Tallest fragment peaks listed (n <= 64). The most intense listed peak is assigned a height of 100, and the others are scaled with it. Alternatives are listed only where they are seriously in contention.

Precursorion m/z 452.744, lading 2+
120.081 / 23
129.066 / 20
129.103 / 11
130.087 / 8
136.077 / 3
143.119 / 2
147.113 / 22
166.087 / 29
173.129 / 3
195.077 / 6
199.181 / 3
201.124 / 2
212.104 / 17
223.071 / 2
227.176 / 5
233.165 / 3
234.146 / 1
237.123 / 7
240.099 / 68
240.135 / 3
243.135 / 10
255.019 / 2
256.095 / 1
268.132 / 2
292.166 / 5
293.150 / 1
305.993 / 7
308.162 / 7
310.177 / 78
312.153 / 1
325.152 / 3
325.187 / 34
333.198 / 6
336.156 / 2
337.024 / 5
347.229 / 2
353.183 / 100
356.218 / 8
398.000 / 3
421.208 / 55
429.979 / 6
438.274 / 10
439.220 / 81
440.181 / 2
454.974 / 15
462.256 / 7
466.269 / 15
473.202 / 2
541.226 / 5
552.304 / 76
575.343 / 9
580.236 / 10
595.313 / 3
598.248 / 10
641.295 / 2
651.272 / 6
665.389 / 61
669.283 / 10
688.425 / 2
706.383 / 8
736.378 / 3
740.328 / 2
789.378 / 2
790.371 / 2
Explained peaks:
y1 147.11
y2 310.18
y3 439.22
y4 552.30
y5 665.39
y5^2 333.20
b2 240.10
b3 353.18
b4 466.27
b5 595.31
y1-H2O 129.10
y1-NH3 130.09
y2-H2O 292.17
y2-NH3 293.15
y3-H2O 421.21
b2-NH3 223.07
b3-NH3 336.16
a2 212.10
a3 325.19
a4 438.27
LL-CO internal 199.18
LL internal 227.18
LE internal 243.14
LLE internal 356.22
imm(Y) 136.08
Candidate: (-17.03)-QQLLEYK 99%
Molecular formula: C42H65N9O13
Monoisotopic mass: 903.4702 Da
Explained intensity: 74%
Bond coverage: 5 of 6
Precursor neutral mass: 903.473 Da

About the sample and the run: Species: Homo sapiens. Digestion enzyme: trypsin. How were the ions fragmented? By HCD.